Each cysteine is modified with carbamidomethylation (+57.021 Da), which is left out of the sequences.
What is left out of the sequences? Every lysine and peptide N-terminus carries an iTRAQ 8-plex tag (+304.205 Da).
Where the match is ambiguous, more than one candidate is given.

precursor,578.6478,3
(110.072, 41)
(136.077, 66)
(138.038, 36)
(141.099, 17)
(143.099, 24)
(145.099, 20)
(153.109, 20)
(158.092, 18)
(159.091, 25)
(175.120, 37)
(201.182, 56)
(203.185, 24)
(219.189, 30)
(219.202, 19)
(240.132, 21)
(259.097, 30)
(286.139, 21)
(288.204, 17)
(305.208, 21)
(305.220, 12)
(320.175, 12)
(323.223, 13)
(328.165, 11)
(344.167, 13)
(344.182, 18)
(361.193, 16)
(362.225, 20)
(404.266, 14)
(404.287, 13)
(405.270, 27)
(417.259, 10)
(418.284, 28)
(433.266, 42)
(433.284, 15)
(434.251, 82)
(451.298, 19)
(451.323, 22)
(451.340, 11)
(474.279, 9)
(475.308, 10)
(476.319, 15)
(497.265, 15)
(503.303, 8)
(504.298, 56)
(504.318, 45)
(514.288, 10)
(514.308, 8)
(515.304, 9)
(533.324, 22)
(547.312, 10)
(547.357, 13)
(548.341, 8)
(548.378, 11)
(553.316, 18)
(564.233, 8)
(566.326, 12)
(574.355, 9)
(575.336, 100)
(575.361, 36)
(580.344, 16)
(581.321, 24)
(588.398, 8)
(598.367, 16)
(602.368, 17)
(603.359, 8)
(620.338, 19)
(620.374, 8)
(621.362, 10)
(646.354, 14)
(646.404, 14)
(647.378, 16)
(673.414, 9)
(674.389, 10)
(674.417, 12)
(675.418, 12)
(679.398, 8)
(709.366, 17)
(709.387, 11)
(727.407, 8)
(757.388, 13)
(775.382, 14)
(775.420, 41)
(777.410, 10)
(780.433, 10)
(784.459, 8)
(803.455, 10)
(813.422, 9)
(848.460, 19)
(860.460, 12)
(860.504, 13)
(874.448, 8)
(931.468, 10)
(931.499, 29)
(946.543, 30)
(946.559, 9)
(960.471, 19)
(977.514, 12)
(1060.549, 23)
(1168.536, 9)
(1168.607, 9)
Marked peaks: y1 175.120 | y2 361.193 | y3 474.279 | y5 646.354 | y6 775.420 | y8 931.499 | y9 1060.549 | b2 433.266 | b3 504.318 | b4 575.336 | b5 674.417 | b6 803.455 | y1-NH3 158.092 | y2-NH3 344.167 | y6-H2O 757.388 | a2 405.270 | a3 476.319 | int VEG 286.139 | immonium W 159.091
Candidate peptides:
- GAAAVEGVEATLWR [very high]
Share of listed intensity explained: 26%; Bond coverage: 10 of 13

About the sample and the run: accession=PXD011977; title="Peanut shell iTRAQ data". The sample under study is from Arachis hypogaea. Digestion protease: trypsin. Tandem mass spectra were obtained on TripleTOF 5600.